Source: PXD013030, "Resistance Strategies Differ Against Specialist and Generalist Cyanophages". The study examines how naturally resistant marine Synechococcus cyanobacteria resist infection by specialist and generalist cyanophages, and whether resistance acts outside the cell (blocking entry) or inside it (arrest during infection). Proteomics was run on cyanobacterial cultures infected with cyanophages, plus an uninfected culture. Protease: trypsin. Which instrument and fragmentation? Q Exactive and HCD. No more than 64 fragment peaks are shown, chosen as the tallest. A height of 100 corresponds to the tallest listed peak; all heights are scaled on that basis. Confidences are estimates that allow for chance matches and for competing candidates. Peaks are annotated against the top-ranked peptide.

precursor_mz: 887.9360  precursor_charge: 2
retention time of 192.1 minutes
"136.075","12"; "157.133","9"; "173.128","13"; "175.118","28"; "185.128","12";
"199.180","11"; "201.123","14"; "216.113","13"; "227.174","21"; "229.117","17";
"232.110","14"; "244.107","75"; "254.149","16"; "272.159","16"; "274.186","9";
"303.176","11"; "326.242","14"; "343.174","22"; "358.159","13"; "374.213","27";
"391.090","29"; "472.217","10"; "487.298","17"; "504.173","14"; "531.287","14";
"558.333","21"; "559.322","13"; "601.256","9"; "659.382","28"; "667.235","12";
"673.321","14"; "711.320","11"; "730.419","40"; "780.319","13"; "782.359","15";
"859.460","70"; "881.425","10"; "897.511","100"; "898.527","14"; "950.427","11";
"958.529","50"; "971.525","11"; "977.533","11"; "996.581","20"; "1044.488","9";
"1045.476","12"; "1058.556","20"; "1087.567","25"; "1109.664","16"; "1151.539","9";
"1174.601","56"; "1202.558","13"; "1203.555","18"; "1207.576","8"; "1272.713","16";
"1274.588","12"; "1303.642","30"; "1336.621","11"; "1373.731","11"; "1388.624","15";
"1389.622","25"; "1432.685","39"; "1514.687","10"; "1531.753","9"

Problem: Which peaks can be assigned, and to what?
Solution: y1 at 175.118; y2 at 303.176; y3 at 374.213; y4 at 487.298; y5 at 558.333; y6 at 659.382; y7 at 730.419; y8 at 859.460; y9 at 958.529; y10 at 1087.567; y11 at 1174.601; y12 at 1303.642; y13 at 1432.685; y14 at 1531.753; b2 at 244.107; b3 at 343.174; b4 at 472.217; b5 at 601.256; a2 at 216.113; int. AL-CO at 157.133; int. AL at 185.128; int. VE-CO at 201.123; int. VE at 229.117; int. VEE at 358.159

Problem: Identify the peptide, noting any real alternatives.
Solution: GWVEESEVEATALAQR
ID confidence: near certain, 99%
Alternative assignments: none found

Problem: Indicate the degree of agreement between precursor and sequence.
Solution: Theory gives m/z 887.9339; the error is then +2.3 ppm.